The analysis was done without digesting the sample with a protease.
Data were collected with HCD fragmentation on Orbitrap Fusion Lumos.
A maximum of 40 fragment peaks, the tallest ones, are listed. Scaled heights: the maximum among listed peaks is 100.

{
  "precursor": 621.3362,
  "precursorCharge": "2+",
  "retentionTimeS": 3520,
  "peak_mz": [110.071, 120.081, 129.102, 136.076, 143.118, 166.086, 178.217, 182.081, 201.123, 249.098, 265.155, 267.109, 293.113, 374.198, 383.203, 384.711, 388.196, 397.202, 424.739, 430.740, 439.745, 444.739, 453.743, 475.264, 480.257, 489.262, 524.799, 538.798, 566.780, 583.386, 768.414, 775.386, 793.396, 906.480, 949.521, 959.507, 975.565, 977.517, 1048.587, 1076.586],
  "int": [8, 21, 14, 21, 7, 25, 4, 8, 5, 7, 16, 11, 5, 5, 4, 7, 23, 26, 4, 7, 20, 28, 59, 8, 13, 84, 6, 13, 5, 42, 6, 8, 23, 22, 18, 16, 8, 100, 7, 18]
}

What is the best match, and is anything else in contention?
EHIRQELAVF
Estimated probability: 0.99
Competing matches: none found

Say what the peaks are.
110.071 [imm. H], 120.081 [imm. F], 166.086 [y1], 249.098 [b2-H2O], 265.155 [y2], 267.109 [b2], 388.196 [b6-H2O^2+], 397.202 [b6^2+], 444.739 [b7-H2O^2+], 453.743 [b7^2+], 480.257 [b8-H2O^2+], 489.262 [b8^2+], 538.798 [b9^2+], 775.386 [b6-H2O], 793.396 [b6], 906.480 [b7], 949.521 [a8], 959.507 [b8-H2O], 975.565 [y8], 977.517 [b8], 1048.587 [a9], 1076.586 [b9]

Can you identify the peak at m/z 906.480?
That peak, m/z 906.480, is b7: the first 7 residues (EHIRQEL), charge 1+.

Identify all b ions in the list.
b2, b6, b7, b8 and b9.

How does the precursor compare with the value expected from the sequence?
With a calculated m/z of 621.3355, the error comes to +1.1 ppm.